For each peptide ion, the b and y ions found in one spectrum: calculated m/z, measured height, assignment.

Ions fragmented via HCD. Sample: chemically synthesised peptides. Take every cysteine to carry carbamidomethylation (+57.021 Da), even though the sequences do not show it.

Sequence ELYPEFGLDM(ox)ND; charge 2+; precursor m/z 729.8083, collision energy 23
134.045 16 y1
243.134 640 b2
248.088 200 y2
395.123 117 y3
406.197 355 b3
510.150 238 y4
623.234 45 y5
632.293 148 b5
680.256 290 y6
779.361 243 b6
827.324 294 y7
836.383 68 b7
949.467 201 b8
956.367 27 y8
1053.419 999 y9
1064.494 72 b9
1211.529 110 b10
1216.483 62 y10

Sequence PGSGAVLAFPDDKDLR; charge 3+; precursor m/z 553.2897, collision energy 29
155.081 176 b2
175.119 55 y1
242.114 89 b3
266.166 52 y4^2+
288.203 999 y2
299.135 41 b4
323.680 105 y5^2+
370.172 194 b5
381.193 19 y6^2+
403.230 48 y3
429.719 875 y7^2+
469.241 406 b6
503.254 263 y8^2+
531.325 89 y4
538.772 70 y9^2+
582.325 350 b7
595.314 127 y10^2+
644.848 82 y11^2+
646.352 142 y5
653.362 496 b8
680.367 30 y12^2+
685.833 214 b14^2+
708.878 56 y13^2+
752.394 124 y14^2+
761.379 150 y6
780.904 284 y15^2+
800.430 84 b9
858.432 970 y7
1005.500 177 y8
1012.510 14 b11
1076.537 142 y9
1127.537 6 b12
1189.621 55 y10
1288.690 11 y11

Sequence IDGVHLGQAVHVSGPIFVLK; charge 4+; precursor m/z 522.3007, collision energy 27
147.113 29 y1
229.118 61 b2
253.670 2 y4^2+
260.197 36 y2
261.637 9 b5^2+
286.140 2 b3
358.739 6 y6^2+
359.265 11 y3
376.537 23 b11^3+
387.250 2 y7^2+
409.560 10 b12^3+
438.570 8 b13^3+
457.577 4 b14^3+
480.300 4 y9^2+
506.334 28 y4
522.312 166 y15^3+
548.829 47 y10^2+
564.301 23 b11^2+
567.998 111 y16^3+
598.364 3 y11^2+
601.021 11 y17^3+
613.836 4 b12^2+
619.418 3 y5
620.028 341 y18^3+
633.882 12 y12^2+
635.351 2 b6
647.363 3 b19^3+
658.370 999 y19^3+
685.862 37 b14^2+
697.911 8 y13^2+
716.471 11 y6
726.422 91 y14^2+
734.389 20 b15^2+
773.492 24 y7
782.964 51 y15^2+
790.931 24 b16^2+
851.494 25 y16^2+
860.524 91 y8
864.465 14 b17^2+
891.468 6 b9
913.999 9 b18^2+
959.592 31 y9
990.537 7 b10
1096.651 10 y10